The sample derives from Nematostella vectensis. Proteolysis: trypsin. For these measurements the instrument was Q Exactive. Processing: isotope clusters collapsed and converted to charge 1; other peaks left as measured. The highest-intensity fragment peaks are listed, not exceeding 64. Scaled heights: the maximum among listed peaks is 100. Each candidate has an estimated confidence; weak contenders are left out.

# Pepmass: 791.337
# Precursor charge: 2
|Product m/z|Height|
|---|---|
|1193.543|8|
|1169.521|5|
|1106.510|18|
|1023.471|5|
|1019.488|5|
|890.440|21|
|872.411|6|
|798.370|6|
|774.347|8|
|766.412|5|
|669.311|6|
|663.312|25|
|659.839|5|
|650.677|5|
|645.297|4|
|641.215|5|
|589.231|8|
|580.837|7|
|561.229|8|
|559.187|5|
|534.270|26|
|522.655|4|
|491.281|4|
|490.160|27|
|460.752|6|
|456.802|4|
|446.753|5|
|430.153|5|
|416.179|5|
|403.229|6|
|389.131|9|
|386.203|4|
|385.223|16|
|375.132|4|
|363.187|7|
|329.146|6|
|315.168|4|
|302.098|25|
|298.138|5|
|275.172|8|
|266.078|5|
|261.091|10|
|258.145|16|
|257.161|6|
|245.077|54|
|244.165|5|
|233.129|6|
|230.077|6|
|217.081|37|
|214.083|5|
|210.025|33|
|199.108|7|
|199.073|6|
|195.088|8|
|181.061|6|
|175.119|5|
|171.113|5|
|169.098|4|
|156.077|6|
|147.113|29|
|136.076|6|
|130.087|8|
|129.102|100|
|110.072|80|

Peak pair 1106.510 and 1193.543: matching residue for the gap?
gap=87.033; residue=serine (S); residue mass=87.032

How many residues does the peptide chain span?
A total of 14 residues.

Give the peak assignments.
147.11 is y1, 275.17 is y2, 403.23 is y3, 534.27 is y4, 663.31 is y5, 890.44 is y7, 1019.49 is y8, 1106.51 is y9, 1193.54 is y10, 669.31 is y12(2+), 245.08 is b2, 302.10 is b3, 389.13 is b4, 129.10 is y1-H2O, 130.09 is y1-NH3, 257.16 is y2-H2O, 258.15 is y2-NH3, 386.20 is y3-NH3, 645.30 is y5-H2O, 774.35 is y6-NH3, 217.08 is a2

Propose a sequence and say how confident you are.
1. DEGSSSEVQEMQQK (99%)

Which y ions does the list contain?
y1, y2, y3, y4, y5, y7, y8, y9, y10 and y12.

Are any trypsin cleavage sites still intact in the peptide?
Zero.